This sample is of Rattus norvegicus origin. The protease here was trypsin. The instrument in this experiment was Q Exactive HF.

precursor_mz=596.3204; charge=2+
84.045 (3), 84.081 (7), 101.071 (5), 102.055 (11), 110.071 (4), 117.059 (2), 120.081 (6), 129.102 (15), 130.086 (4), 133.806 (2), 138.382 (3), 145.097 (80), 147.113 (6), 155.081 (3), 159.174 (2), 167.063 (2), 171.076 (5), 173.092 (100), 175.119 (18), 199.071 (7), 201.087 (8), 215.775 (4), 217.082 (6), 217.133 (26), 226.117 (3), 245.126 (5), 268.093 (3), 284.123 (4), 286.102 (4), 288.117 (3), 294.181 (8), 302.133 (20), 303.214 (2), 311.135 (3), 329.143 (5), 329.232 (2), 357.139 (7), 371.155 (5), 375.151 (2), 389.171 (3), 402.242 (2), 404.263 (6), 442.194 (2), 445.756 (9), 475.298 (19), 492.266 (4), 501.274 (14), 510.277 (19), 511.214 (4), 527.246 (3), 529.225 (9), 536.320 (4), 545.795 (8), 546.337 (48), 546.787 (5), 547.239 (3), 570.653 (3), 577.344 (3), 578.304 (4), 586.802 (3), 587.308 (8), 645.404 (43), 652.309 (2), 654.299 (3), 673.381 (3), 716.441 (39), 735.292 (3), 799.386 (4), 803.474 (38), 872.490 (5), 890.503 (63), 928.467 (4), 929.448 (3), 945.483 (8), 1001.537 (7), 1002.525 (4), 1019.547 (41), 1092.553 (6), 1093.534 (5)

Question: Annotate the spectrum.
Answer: 175.119 (y1 +R) | 303.214 (y2 +K) | 404.263 (y3 +T) | 475.298 (y4 +A) | 546.337 (y5 +A) | 645.404 (y6 +V) | 716.441 (y7 +A) | 803.474 (y8 +S) | 402.242 (y8++) | 890.503 (y9 +S) | 445.756 (y9++) | 1019.547 (y10 +E) | 510.277 (y10++) | 545.795 (y11++ +A) | 173.092 (b2 +TA) | 302.133 (b3 +E) | 389.171 (b4 +S) | 547.239 (b6 +SA) | 872.490 (y9-H2O) | 1001.537 (y10-H2O) | 1002.525 (y10-NH3) | 501.274 (y10-H2O++) | 155.081 (b2-H2O) | 284.123 (b3-H2O) | 371.155 (b4-H2O) | 529.225 (b6-H2O) | 145.097 (a2) | 199.071 (internal ES-H2O) | 201.087 (internal AE) | 217.082 (internal ES) | 288.117 (internal AES) | 375.151 (internal AESS) | 84.045 (E-H2O immonium) | 84.081 (K-NH3 immonium) | 102.055 (E immonium)

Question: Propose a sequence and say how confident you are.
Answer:
1. TAESSAVAATKR (99%)

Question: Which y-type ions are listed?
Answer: y1, y2, y3, y4, y5, y6, y7, y8, y9, y10 and y11.